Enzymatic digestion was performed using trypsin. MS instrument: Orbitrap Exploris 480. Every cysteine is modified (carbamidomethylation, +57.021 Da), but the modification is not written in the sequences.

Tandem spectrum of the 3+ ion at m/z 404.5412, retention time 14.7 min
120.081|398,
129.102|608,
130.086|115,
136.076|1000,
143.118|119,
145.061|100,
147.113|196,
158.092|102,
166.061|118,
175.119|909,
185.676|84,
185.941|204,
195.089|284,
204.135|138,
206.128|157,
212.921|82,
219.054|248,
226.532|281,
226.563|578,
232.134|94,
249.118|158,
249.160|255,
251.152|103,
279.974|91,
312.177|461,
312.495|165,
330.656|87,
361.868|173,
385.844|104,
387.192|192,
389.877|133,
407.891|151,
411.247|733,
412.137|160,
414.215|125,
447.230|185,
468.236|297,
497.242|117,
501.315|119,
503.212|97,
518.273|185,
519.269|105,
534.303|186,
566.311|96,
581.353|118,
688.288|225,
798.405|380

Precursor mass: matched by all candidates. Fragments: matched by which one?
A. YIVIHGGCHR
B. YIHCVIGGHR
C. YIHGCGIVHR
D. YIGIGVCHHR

C = YIHGCGIVHR.

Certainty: 99%
Ion assignments: y1 (175.119), y2 (312.177), y3 (411.247), y3^2+ (206.128), y5 (581.353), y7 (798.405), y8^2+ (468.236), y8^3+ (312.495), b3 (414.215), b6 (688.288), y1-17 (158.092), a2 (249.160), internal HG (195.089), internal IH (251.152), internal HGCG (412.137), Imm-Y (136.076)